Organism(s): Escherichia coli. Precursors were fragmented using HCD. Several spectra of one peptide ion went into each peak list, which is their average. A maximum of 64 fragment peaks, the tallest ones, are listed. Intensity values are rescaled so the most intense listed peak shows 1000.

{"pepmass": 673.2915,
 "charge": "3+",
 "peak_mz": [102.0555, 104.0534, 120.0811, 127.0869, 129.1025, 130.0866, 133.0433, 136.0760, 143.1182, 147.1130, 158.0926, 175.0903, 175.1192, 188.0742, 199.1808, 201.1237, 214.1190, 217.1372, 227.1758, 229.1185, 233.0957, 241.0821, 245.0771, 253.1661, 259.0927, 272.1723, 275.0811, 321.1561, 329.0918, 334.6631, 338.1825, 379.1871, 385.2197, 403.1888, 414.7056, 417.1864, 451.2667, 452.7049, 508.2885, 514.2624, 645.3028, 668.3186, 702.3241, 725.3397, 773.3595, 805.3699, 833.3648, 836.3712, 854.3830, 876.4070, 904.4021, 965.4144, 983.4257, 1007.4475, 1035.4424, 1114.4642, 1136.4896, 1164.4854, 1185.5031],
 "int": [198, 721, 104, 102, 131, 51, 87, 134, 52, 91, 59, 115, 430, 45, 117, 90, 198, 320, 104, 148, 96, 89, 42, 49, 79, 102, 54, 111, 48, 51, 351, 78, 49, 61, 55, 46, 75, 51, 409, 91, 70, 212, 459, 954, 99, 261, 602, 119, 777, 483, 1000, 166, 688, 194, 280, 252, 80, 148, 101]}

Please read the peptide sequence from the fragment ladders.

Charge 3+ and m/z 673.2915 put the neutral mass of the precursor at 2016.853 Da.

With water plus a proton (19.018) as the starting point, the y ladder from the C-terminus reads:
y1 175.1192: +156.1014 = R
y2 338.1825: +163.0633 = Y
y3 451.2667: +113.0842 = L/I
y4 508.2885: +57.0218 = G
y? 668.3186: +160.0301 = a gap that could be C + G
y? 725.3397: +57.0211 = G
y? 854.3830: +129.0433 = E
y? 983.4257: +129.0427 = E
y? 1114.4642: +131.0385 = M
y? 1185.5031: +71.0389 = A
Taking the last y ion from MH+ leaves 832.36 = a gap (residues unknown)

b series | from N-terminus | start H+ (1.007):
b? 385.2197: +384.2124 = a gap (residues unknown)
b? 514.2624: +129.0427 = E
b? 645.3028: +131.0404 = M
b? 702.3241: +57.0213 = G
b? 833.3648: +131.0407 = M
b? 904.4021: +71.0373 = A
b? 1035.4424: +131.0403 = M
b? 1164.4854: +129.0430 = E

Combined: [384.2124 Da]EMGMAMEEG[160.0301 Da]GLYR. These steps give only the mass of each gap. Leu and Ile weigh the same, so both are written L.

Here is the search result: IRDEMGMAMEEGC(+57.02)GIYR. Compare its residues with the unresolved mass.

IRD accounts for the 384.2124 gap (calc. 384.212).
C(+57.02) accounts for the 160.0301 gap (calc. 160.031).
The peptide's calculated mass is 2016.853 Da.

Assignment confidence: high
Identified fragments: b8 at 904.40, y6 at 725.34, y7 at 854.38, imm. M at 104.05, y8 at 983.43, b7 at 833.36, a8 at 876.41, b6 at 702.32, y1 at 175.12, y4 at 508.29, y2 at 338.18, b9 at 1035.44, a7 at 805.37, y9 at 1114.46, y5 at 668.32, imm. E at 102.06, a9 at 1007.45, y8-18 at 965.41, b10 at 1164.49, imm. Y at 136.08, y7-18 at 836.37, y2-17 at 321.16, b2-17^2 at 127.09, y10 at 1185.50, b4 at 514.26, int EE-18 at 241.08, imm. C(cam) at 133.04, a10 at 1136.49, int EE at 259.09, y3 at 451.27, b5 at 645.30, y1-17 at 158.09, int GC(+57.02)G at 275.08, y5^2 at 334.66, b8^2 at 452.70, b2-17 at 253.17, b3 at 385.22, b7^2 at 417.19, int DE at 245.08